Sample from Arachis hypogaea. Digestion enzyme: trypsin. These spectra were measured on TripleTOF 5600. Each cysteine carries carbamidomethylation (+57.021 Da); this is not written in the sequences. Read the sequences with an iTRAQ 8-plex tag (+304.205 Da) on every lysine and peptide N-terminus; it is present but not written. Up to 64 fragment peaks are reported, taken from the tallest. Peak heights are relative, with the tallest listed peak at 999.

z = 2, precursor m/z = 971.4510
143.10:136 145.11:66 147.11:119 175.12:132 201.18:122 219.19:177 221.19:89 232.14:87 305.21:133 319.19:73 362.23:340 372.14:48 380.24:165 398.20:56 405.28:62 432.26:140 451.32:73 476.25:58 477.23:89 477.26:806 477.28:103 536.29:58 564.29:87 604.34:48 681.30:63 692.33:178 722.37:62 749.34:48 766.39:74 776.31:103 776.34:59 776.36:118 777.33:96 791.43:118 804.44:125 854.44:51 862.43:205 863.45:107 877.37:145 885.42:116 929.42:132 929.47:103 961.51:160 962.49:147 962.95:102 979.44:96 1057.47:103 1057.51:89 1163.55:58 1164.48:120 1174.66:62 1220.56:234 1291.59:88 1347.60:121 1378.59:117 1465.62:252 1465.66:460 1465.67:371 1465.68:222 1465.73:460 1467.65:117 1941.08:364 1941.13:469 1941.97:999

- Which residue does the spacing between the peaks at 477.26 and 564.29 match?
  gap=87.03; residue=serine (S); residue mass=87.03

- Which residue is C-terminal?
  The residue is arginine (R).

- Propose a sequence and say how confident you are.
  GN(deam)SSAYGAYGNYSLGR
ID confidence: near certain, 99%
Alternative assignments: -

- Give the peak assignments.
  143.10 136 ?
145.11 66 ?
147.11 119 ?
175.12 132 y1
201.18 122 ?
219.19 177 ?
221.19 89 ?
232.14 87 y2
305.21 133 cleaved tag
319.19 73 ?
362.23 340 b1
372.14 48 ?
380.24 165 ?
398.20 56 ?
405.28 62 ?
432.26 140 y4
451.32 73 ?
476.25 58 ?
477.23 89 ?
477.26 806 b2
477.28 103 ?
536.29 58 a3
564.29 87 b3
604.34 48 ?
681.30 63 y13-NH3^2+
692.33 178 y6-NH3
722.37 62 b5
749.34 48 y7-NH3
766.39 74 y7
776.31 103 ?
776.34 59 ?
776.36 118 ?
777.33 96 ?
791.43 118 ?
804.44 125 ?
854.44 51 ?
862.43 205 ?
863.45 107 ?
877.37 145 ?
885.42 116 b6
929.42 132 ?
929.47 103 y8
961.51 160 ?
962.49 147 prec-H2O^2+
962.95 102 prec-NH3^2+
979.44 96 ?
1057.47 103 ?
1057.51 89 y10
1163.55 58 ?
1164.48 120 ?
1174.66 62 ?
1220.56 234 y11
1291.59 88 y12
1347.60 121 b11
1378.59 117 y13
1465.62 252 ?
1465.66 460 ?
1465.67 371 y14
1465.68 222 ?
1465.73 460 ?
1467.65 117 ?
1941.08 364 ?
1941.13 469 ?
1941.97 999 ?